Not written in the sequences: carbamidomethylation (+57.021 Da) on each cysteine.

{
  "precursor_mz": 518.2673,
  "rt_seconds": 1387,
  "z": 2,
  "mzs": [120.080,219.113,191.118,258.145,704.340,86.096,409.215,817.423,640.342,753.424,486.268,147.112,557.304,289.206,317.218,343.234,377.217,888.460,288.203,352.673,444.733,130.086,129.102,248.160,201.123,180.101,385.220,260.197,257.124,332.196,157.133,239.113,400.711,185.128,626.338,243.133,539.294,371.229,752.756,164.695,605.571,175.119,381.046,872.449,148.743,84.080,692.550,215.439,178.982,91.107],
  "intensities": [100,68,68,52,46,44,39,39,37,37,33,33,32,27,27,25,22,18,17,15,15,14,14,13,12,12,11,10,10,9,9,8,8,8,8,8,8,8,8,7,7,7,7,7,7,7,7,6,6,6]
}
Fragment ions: {"147.112": "y1 +K", "248.160": "y2 +T", "385.220": "y3 +H", "486.268": "y4 +T", "557.304": "y5 +A", "704.340": "y6 +M(ox)", "352.673": "y6 2+", "817.423": "y7 +L", "409.215": "y7 2+", "888.460": "y8 +A", "444.733": "y8 2+", "219.113": "b2 +FA", "332.196": "b3 +L", "129.102": "y1-H2O", "130.086": "y1-NH3", "539.294": "y5-H2O", "640.342": "y6-CH4SO", "753.424": "y7-CH4SO", "377.217": "y7-CH4SO 2+", "191.118": "a2", "157.133": "internal-AL-CO", "185.128": "internal-AL", "239.113": "internal-TH", "84.080": "imm K-NH3", "86.096": "imm L/I", "120.080": "imm F"}
Best hit: FALM(ox)ATHTK
Posterior probability: 99%
Modified residues: oxidation on M4; Molecular formula: C46H74N12O13S; Calculated monoisotopic mass: 1034.5219 Da; Mass error: -1.8 ppm; Share of listed intensity explained: 71%; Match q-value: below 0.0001; Measured neutral mass: 1034.520 Da; Order not shown by the fragments: none

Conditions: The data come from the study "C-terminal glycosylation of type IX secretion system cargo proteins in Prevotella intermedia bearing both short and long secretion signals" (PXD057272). The biological material was derived from Prevotella intermedia ATCC 25611 = DSM 20706. Conditions of this sample: strain: ATCC 25611; medium: brain-heart infusion and tryptic soy broth with hemin, vitamin K and cysteine; time: 24 h growth. The proteins were cleaved with trypsin. Note that the instrument was Orbitrap Fusion Lumos.